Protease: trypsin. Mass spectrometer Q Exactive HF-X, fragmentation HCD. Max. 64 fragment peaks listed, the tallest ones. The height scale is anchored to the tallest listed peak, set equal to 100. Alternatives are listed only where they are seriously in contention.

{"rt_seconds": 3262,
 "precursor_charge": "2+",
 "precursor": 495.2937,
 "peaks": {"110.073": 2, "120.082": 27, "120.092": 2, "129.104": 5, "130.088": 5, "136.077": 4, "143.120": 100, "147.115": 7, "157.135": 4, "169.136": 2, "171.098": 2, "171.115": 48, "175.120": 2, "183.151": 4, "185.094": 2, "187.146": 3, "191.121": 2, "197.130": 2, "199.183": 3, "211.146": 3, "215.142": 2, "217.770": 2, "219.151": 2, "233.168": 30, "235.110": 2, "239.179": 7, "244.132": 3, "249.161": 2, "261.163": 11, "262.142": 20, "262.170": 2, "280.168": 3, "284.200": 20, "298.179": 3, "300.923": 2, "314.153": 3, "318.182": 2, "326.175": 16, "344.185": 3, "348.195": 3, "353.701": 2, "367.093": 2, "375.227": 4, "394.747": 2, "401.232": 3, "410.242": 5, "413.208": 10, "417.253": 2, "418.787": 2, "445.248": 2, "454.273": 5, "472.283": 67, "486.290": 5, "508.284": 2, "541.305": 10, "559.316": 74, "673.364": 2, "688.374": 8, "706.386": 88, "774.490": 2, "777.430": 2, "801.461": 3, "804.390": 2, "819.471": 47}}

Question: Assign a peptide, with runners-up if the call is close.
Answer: GLLFSPLDK
Confidence in the match: 99%

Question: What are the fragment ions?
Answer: imm(F) = 120.082 | y1-H2O+ = 129.104 | y1-NH3+ = 130.088 | a2+ = 143.120 | y1+ = 147.115 | b2+ = 171.115 | int(PL-CO) = 183.151 | int(SP) = 185.094 | int(PL) = 211.146 | int(LF-CO) = 233.168 | int(FS) = 235.110 | y2-H2O+ = 244.132 | int(LF) = 261.163 | y2+ = 262.142 | int(SPL-H2O) = 280.168 | b3+ = 284.200 | int(SPL) = 298.179 | int(PLD) = 326.175 | int(LFS) = 348.195 | y6++ = 353.701 | y3+ = 375.227 | y7-H2O++ = 401.232 | y7++ = 410.242 | int(SPLD) = 413.208 | int(LFSP) = 445.248 | y4-H2O+ = 454.273 | y4+ = 472.283 | parent-H2O++ = 486.290 | y5-H2O+ = 541.305 | y5+ = 559.316 | y6-H2O+ = 688.374 | y6+ = 706.386 | y7-H2O+ = 801.461 | y7+ = 819.471

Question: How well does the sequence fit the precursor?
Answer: Compared with the calculated m/z (495.2869), the error amounts to +13.6 ppm.